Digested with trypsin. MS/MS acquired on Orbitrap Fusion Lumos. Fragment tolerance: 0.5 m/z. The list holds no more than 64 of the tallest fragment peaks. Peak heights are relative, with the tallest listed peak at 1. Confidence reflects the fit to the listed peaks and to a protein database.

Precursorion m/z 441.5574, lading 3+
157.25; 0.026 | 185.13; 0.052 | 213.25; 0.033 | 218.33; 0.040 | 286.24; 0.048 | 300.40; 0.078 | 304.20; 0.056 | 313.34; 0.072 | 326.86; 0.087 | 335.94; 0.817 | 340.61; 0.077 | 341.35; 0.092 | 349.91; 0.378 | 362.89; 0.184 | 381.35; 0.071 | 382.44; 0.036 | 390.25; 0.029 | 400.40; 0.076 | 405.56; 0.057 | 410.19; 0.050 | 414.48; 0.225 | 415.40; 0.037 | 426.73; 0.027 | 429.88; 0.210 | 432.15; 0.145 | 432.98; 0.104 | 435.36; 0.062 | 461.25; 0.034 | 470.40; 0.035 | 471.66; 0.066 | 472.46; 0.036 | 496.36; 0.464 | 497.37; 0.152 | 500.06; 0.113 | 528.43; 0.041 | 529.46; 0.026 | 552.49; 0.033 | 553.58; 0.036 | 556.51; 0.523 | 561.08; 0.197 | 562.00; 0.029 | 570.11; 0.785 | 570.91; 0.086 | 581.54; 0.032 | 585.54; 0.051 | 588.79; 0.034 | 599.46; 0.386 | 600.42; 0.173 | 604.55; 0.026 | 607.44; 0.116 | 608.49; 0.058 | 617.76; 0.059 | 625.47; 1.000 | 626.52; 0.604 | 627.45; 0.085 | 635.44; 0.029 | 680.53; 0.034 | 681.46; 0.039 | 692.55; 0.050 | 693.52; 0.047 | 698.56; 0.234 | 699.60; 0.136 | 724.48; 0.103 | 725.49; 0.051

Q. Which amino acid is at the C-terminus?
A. K (lysine).

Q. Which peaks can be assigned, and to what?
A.
218.33,y2
381.35,y3
496.36,y4
625.47,y5
724.48,y6
362.89,y6++
570.11,y9++
341.35,b3
470.40,b4
599.46,b5
300.40,b5++
698.56,b6
349.91,b6++
414.48,b7++
561.08,y9-H2O++
680.53,b6-H2O
157.25,a2
497.37,y4 M+1
600.42,b5 M+1
699.60,b6 M+1
725.49,y6 M+1

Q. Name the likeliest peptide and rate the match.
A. ALREEVEDYAK
Confidence in the match: 99%

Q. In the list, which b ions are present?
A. b3, b4, b5, b6 and b7.

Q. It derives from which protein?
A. Serine hydroxymethyltransferase (SELMODRAFT_271551, D8SGB5), residues 507 to 517; the same sequence is also encoded elsewhere (other genes: 1).

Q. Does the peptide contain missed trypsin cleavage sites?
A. 1, namely after R3.

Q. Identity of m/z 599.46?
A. Ion b5 is the peak at m/z 599.46: the first 5 residues (ALREE), charge 1+.